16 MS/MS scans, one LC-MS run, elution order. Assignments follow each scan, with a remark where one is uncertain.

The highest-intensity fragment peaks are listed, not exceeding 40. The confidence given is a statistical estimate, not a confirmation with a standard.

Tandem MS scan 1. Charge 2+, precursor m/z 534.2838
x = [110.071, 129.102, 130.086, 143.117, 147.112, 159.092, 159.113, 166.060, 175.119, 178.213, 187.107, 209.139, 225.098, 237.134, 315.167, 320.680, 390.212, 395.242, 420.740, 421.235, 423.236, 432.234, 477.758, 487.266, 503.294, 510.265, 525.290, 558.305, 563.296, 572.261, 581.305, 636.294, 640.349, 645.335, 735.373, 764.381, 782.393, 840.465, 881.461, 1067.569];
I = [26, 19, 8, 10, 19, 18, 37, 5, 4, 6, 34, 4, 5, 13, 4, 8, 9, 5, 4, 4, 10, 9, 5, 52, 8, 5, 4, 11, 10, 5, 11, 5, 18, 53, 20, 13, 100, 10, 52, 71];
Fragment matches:
110.071 imm. H
129.102 y1-H2O+
130.086 y1-NH3+
147.112 y1+
159.092 imm. W
159.113 a2+
187.107 b2+
209.139 internal VH-CO
225.098 internal HS
237.134 internal VH
390.212 y3+
395.242 a4+
423.236 b4+
432.234 y8-H2O++
487.266 y4+
510.265 b5+
558.305 y5+
563.296 b6-H2O+
581.305 b6+
645.335 y6+
735.373 b8+
764.381 y7-H2O+
782.393 y7+
881.461 y8+
Hits: {"SVVHSAPGWK": "high, 99%"}

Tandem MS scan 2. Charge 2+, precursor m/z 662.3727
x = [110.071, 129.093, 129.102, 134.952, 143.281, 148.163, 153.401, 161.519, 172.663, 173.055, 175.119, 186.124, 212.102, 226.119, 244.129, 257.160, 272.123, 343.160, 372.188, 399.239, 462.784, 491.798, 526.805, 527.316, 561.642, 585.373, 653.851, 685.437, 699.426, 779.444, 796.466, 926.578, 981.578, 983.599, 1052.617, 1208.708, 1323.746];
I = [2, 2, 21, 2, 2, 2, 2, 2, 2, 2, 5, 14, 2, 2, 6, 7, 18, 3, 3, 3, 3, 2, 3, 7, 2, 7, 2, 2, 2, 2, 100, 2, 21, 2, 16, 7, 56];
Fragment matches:
173.055 b2+
175.119 y1+
186.124 internal GK
212.102 internal PN
244.129 a3+
257.160 internal AGK
272.123 b3+
343.160 b4+
462.784 y8++
585.373 y5+
779.444 y7-NH3+
796.466 y7+
981.578 y9+
1052.617 y10+
1208.708 y12+
Hits: {"DGVAGKPNPLLSR": "high, 99%"}

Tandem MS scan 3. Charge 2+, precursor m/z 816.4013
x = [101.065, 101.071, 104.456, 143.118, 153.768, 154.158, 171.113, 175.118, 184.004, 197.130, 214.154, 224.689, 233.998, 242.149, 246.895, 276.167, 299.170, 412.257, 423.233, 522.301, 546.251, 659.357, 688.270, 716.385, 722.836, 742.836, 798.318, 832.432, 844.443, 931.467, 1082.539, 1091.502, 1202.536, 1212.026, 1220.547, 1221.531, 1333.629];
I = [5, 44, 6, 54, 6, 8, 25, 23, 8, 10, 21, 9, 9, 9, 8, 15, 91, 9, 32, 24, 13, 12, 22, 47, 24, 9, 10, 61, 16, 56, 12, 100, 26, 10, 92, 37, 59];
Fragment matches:
101.071 imm. Q
143.118 a2+
171.113 b2+
175.118 y1+
214.154 internal IQ-CO
242.149 internal IQ
276.167 y2+
299.170 b3+
412.257 b4+
423.233 y3+
522.301 y4+
546.251 y9++
659.357 y5+
716.385 y6+
722.836 y12-NH3++
844.443 y7+
931.467 y8+
1091.502 y9+
1202.536 y10-H2O+
1220.547 y10+
1333.629 y11+
Hits: {"GIQIEC(cam)SQGHVFTR": "high, 99%"}

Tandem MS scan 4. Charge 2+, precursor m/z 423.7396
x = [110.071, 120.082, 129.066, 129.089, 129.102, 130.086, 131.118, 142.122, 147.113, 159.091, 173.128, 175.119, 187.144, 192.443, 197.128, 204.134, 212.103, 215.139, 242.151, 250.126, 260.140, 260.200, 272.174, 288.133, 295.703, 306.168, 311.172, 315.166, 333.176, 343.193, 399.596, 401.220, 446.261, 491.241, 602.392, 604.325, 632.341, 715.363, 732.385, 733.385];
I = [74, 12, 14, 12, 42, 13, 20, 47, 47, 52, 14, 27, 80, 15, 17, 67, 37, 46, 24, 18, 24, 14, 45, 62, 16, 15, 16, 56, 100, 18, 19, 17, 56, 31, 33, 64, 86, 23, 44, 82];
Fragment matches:
129.102 y1-H2O+
130.086 y1-NH3+
147.113 y1+
159.091 imm. W
187.144 a2+
197.128 b2-H2O+
204.134 y2+
215.139 b2+
260.140 internal TW-CO
288.133 internal TW
315.166 y3-H2O+
333.176 y3+
401.220 b3+
446.261 y4+
632.341 y5+
733.385 y6+
Hits: {"ITWIEGK": "high, 99%"}

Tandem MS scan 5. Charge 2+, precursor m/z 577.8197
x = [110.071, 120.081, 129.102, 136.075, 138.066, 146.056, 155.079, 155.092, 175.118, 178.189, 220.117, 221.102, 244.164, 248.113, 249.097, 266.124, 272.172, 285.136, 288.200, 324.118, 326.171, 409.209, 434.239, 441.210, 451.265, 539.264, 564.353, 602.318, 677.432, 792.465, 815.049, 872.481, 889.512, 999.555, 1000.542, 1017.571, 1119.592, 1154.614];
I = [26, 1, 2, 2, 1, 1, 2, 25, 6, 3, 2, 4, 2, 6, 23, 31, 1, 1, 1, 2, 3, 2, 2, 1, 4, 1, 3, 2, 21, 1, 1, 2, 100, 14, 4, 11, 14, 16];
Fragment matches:
110.071 imm. H
136.075 imm. Y
175.118 y1+
248.113 b2-H2O+
249.097 b2-NH3+
266.124 b2+
288.200 y2+
326.171 internal PDL
434.239 y3-NH3+
451.265 y3+
564.353 y4+
602.318 internal PDLIY
677.432 y5+
792.465 y6+
872.481 y7-NH3+
889.512 y7+
999.555 y8-H2O+
1000.542 y8-NH3+
1017.571 y8+
Hits: {"HQPDLIYLR": "high, 99%"}

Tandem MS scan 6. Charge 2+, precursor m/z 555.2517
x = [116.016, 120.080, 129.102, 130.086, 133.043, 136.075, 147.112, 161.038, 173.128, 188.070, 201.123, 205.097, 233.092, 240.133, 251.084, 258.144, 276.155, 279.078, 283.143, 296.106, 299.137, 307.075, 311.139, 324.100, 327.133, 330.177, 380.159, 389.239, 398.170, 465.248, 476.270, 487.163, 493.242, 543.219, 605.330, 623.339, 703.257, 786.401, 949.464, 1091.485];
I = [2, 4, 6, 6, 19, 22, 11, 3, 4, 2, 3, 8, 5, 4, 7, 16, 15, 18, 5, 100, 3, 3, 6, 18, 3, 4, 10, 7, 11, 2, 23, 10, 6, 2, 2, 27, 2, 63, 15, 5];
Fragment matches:
120.080 imm. F
129.102 y1-H2O+
130.086 y1-NH3+
133.043 a1+
136.075 imm. Y
147.112 y1+
173.128 internal SL-CO
201.123 internal SL
258.144 y2-H2O+
276.155 y2+
283.143 internal YF-CO
296.106 a2+
299.137 internal YY-CO
311.139 internal YF
324.100 b2+
327.133 internal YY
380.159 internal YFS-H2O
389.239 y3+
398.170 internal YFS
476.270 y4+
487.163 b3+
605.330 y5-H2O+
623.339 y5+
703.257 b5-H2O+
786.401 y6+
949.464 y7+
Hits: {"C(cam)YYFSLEK": "high, 99%"}

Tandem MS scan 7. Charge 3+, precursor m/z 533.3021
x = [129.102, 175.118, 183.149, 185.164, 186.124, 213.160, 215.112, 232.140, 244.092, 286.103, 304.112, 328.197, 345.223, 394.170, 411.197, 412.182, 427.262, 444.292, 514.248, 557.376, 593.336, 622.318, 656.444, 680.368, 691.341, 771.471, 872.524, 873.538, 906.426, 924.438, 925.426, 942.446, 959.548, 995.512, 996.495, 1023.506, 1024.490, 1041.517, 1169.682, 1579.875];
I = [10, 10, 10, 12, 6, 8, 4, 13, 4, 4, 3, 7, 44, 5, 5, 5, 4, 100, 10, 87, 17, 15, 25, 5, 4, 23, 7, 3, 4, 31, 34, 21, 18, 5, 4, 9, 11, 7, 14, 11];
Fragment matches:
175.118 y1+
185.164 internal VI-CO
186.124 internal GK
213.160 internal VI
232.140 y2+
244.092 b2+
286.103 internal STD-H2O
304.112 internal STD
328.197 y3-NH3+
345.223 y3+
411.197 b4-H2O+
412.182 b4-NH3+
427.262 y4-NH3+
444.292 y4+
514.248 internal PISTD
557.376 y5+
622.318 b6-NH3+
656.444 y6+
771.471 y7+
872.524 y8+
924.438 b9-H2O+
925.426 b9-NH3+
942.446 b9+
959.548 y9+
1023.506 b10-H2O+
1024.490 b10-NH3+
1041.517 b10+
1169.682 y11+
Hits: {"QDGKPISTDVIVLGR": "high, 99%"}

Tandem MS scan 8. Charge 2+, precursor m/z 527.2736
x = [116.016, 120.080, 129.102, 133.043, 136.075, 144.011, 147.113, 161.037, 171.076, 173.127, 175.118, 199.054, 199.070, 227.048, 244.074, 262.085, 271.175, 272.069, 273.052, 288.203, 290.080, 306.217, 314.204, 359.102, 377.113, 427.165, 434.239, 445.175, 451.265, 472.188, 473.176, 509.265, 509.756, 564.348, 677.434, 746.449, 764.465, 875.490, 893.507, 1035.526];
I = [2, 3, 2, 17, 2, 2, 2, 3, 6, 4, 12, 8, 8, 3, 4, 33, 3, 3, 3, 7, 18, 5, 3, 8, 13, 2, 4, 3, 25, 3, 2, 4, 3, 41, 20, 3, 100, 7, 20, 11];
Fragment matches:
133.043 a1+
136.075 imm. Y
175.118 y1+
262.085 a2+
271.175 y2-NH3+
272.069 b2-H2O+
288.203 y2+
290.080 b2+
314.204 internal SLL
359.102 b3-H2O+
377.113 b3+
434.239 y3-NH3+
451.265 y3+
472.188 b4-H2O+
564.348 y4+
677.434 y5+
746.449 y6-H2O+
764.465 y6+
875.490 y7-H2O+
893.507 y7+
Hits: {"C(cam)ESLLYLR": "high, 99%"}

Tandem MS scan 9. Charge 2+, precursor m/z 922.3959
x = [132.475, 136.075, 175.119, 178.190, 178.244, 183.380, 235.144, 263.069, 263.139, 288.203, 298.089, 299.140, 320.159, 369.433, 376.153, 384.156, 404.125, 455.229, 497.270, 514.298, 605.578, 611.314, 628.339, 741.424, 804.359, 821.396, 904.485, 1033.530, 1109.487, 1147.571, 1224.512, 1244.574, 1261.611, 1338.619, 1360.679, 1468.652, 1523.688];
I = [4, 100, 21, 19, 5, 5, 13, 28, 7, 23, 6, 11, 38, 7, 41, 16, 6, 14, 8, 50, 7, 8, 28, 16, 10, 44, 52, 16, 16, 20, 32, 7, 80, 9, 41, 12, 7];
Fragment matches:
136.075 imm. Y
175.119 y1+
263.069 b2+
376.153 b3+
404.125 internal DC(cam)Q
821.396 y7+
1109.487 y9+
1224.512 y10+
Hits: {"M(ox)DLMIDC(cam)QPPAMSYR": "fairly high, 90%"}

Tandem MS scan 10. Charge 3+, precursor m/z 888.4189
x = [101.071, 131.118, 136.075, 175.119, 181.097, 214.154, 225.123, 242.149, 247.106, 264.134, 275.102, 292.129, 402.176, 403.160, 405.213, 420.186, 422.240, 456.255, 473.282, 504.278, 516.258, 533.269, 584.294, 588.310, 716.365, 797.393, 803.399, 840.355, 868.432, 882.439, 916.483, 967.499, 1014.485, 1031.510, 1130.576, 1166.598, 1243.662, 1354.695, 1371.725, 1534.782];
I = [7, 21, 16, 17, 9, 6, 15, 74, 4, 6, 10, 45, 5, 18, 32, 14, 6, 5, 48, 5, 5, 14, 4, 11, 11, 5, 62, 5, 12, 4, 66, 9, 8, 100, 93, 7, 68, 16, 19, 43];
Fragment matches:
101.071 imm. Q
136.075 imm. Y
797.393 b7+
840.355 y7+
868.432 b8+
967.499 b9+
1166.598 b11+
Hits: {"VNPYHSVAVQALVDSGADGNFMDEK": "low, 60%"}

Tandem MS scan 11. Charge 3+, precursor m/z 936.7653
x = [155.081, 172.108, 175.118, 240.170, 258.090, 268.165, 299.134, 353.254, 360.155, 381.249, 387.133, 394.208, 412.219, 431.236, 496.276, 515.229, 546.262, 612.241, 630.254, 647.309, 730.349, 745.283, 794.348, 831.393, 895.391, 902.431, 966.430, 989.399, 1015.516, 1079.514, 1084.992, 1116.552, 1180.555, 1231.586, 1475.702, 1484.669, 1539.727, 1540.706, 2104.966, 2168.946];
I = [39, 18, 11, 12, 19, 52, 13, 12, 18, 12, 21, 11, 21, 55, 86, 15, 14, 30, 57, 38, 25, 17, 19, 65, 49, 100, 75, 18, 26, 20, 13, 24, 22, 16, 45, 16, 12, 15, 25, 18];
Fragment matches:
175.118 y1+
268.165 internal PGL
299.134 b4+
360.155 internal DPF
381.249 internal PGLL
387.133 internal PC(cam)E
394.208 b5-H2O+
412.219 b5+
431.236 y3+
496.276 internal PGLLD
515.229 internal PC(cam)EK
546.262 y4+
630.254 internal PC(cam)EKD
647.309 y5+
730.349 y6-CH4SO+
794.348 y6+
831.393 y7-CH4SO+
895.391 y7+
902.431 y8-CH4SO+
966.430 y8+
1015.516 y9-CH4SO+
1079.514 y9+
1180.555 y10+
1231.586 y11-CH4SO+
1475.702 y13-CH4SO+
2104.966 y18-CH4SO+
2168.946 y18+
Hits: {"GSPGLLDPC(cam)EKDPFDTLATM(ox)TDQQR": "high, 99%"}

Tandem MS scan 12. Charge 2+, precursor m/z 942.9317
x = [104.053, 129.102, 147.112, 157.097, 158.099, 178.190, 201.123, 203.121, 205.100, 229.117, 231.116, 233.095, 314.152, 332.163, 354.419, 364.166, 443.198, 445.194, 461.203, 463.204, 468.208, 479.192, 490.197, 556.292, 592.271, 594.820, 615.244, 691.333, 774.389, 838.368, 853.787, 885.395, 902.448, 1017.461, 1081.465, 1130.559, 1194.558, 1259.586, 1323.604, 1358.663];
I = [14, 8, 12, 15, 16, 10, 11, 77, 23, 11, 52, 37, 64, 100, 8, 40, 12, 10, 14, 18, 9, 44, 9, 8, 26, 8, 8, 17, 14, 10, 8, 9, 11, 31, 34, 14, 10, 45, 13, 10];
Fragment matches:
104.053 imm. M
129.102 y1-H2O+
147.112 y1+
201.123 internal VT
203.121 a2+
205.100 internal TM-CO
229.117 internal VE
231.116 b2+
233.095 internal TM
314.152 b3-H2O+
332.163 b3+
364.166 y3+
445.194 b4-H2O+
461.203 internal TMVE
463.204 b4+
479.192 y4+
490.197 internal DQM(ox)V
592.271 y5+
691.333 y6+
838.368 y7+
1017.461 y9-CH4SO+
1081.465 y9+
1194.558 y10+
1259.586 y11-CH4SO+
1323.604 y11+
1358.663 y12-CH4SO+
Hits: {"MVTMVEIDQM(ox)VIDGC(cam)K": "high, 99%"}

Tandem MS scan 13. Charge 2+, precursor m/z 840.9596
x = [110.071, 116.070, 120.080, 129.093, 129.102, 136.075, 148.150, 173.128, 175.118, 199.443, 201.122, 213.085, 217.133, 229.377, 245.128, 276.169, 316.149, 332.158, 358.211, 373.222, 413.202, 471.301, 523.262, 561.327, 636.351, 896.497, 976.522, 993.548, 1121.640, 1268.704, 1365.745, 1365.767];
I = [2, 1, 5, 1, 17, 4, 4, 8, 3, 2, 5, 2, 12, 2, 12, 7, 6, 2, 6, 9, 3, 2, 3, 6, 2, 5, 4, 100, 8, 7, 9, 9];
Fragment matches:
120.080 imm. F
173.128 a2+
175.118 y1+
201.122 b2+
213.085 internal DP
217.133 internal PF-CO
245.128 internal PF
276.169 internal FK
316.149 b3+
358.211 internal PFI
373.222 internal PFK
413.202 b4+
523.262 y4+
561.327 y9++
636.351 y5+
896.497 y7+
976.522 y8-NH3+
993.548 y8+
1121.640 y9+
1268.704 y10+
1365.767 y11+
Hits: {"SLDPFKPFIIFSNR": "high, 99%"}

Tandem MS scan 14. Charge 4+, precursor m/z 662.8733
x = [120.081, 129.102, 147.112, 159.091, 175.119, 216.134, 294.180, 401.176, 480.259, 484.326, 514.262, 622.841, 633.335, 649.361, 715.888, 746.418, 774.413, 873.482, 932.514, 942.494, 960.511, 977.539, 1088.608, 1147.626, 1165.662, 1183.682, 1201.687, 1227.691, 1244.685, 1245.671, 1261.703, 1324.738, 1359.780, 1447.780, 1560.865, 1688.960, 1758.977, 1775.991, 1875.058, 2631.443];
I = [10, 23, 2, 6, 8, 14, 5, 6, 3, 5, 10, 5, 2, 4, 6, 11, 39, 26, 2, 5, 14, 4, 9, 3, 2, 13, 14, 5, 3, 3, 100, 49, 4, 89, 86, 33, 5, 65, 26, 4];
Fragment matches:
120.081 imm. F
159.091 imm. W
175.119 y1+
216.134 internal SK
401.176 b3+
484.326 y4+
514.262 b4+
622.841 y10-NH3++
715.888 y11-NH3++
746.418 a6+
774.413 b6+
873.482 b7+
932.514 a8+
942.494 b8-H2O+
960.511 b8+
1088.608 b9+
1147.626 y9-NH3+
1183.682 b10-H2O+
1201.687 b10+
1244.685 y10-NH3+
1261.703 y10+
1324.738 precursor++
1447.780 y11+
1560.865 y12+
1688.960 y13+
1758.977 y14-NH3+
1775.991 y14+
1875.058 y15+
Hits: {"REDLFIVSKLWPTFFERPLVR": "high, 99%"}

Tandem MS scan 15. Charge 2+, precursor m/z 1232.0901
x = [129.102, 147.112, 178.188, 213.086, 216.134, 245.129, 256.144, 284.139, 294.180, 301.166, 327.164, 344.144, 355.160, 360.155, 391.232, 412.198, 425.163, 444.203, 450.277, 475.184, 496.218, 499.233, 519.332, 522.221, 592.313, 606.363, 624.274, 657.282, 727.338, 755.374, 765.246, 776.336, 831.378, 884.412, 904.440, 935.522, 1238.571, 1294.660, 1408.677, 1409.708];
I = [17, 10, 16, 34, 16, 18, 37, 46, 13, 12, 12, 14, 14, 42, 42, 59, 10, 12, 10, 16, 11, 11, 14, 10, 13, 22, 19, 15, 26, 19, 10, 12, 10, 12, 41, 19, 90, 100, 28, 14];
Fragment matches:
129.102 y1-H2O+
147.112 y1+
213.086 b2-H2O+
294.180 y2+
360.155 internal DPF
391.232 y3+
412.198 internal PWQ
425.163 b4-H2O+
475.184 internal DPFD
496.218 internal PDPW
499.233 internal PWQS
519.332 y4+
522.221 b5-H2O+
606.363 y5+
624.274 internal PDPWQ
727.338 internal PWQSLD
935.522 y8+
1294.660 y11+
1409.708 y12+
Hits: {"ETPDPWQSLDPFDSLESKPFK": "fairly high, 90%"}

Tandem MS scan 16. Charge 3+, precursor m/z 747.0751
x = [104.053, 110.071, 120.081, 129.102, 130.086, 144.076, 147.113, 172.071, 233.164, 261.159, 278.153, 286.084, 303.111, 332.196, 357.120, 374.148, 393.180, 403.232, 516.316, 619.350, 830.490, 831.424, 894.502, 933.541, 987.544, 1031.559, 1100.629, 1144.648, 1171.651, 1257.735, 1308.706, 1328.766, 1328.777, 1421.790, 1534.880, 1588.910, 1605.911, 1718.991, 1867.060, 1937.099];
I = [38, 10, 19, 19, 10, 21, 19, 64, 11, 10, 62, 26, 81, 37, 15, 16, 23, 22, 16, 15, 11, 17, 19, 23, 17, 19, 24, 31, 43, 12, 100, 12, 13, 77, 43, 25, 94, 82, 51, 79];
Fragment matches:
104.053 imm. M
110.071 imm. H
120.081 imm. F
129.102 y1-H2O+
130.086 y1-NH3+
144.076 a2+
147.113 y1+
172.071 b2+
233.164 internal FL-CO
261.159 internal FL
278.153 y2+
286.084 b3-NH3+
303.111 b3+
332.196 internal AFL
357.120 b4-NH3+
374.148 b4+
393.180 y3+
403.232 internal AFLA
619.350 y5+
831.424 y7+
933.541 y16++
1171.651 y10+
1308.706 y11+
1421.790 y12+
1534.880 y13+
1605.911 y14+
1718.991 y15+
1937.099 y17+
Hits: {"NGMAFLAIIHALRPDLIDMK": "high, 99%"}

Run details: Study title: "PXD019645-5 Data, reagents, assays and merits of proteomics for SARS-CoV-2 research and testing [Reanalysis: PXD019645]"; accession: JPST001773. The proteins had been digested by trypsin. The data come from Orbitrap Fusion Lumos.